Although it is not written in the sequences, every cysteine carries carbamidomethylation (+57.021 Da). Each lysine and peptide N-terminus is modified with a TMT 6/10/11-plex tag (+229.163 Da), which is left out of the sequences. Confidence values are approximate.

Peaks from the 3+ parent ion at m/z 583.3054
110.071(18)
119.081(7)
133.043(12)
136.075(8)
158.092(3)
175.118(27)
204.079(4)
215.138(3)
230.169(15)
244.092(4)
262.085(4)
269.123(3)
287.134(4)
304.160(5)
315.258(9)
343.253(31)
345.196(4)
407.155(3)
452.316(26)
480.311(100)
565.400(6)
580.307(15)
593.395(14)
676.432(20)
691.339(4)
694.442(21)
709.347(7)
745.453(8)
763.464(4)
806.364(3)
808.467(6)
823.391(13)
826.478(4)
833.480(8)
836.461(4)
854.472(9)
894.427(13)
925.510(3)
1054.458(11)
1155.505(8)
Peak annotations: 110.07 [imm H], 133.04 [imm C(cam)], 136.08 [imm Y], 158.09 [y1-NH3], 175.12 [y1], 215.14 [int IT], 230.17 [tag ion], 244.09 [int NE], 262.09 [int TC], 287.13 [y2-NH3], 304.16 [y2], 315.26 [a1], 343.25 [b1], 407.16 [int NEY], 452.32 [a2], 480.31 [b2], 565.40 [a3], 580.31 [y4], 593.40 [b3], 676.43 [b4-H2O], 691.34 [y5-H2O], 694.44 [b4], 709.35 [y5], 806.36 [y6-NH3], 823.39 [y6], 826.48 [a5], 836.46 [b5-H2O], 854.47 [b5], 894.43 [y7], 925.51 [b6], 1054.46 [y8], 1155.51 [y9]
Putative peptide: IHITCANEYLER
ID confidence: high, 99%
Modifications: only the fixed ones
Formula: C73[13C]4H123N20[15N]O23S
Calculated mass: 1746.8926 Da
Mass error: +1.0 ppm
Explained intensity: 91%
Backbone bonds with an ion: 10 of 11
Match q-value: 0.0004
Species: Nematostella vectensis
Observed mass: 1746.894 Da

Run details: Organism: Nematostella vectensis. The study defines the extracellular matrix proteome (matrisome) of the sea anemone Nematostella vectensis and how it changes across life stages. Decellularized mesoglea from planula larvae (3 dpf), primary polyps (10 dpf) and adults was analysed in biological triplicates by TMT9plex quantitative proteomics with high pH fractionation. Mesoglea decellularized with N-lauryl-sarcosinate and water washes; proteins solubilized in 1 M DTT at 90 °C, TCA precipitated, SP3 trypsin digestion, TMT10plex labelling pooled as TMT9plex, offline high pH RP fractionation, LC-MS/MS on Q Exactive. Sample conditions: material: decellularized mesoglea (extracellular matrix). Protease for the digest: trypsin. Spectra were acquired on Q Exactive.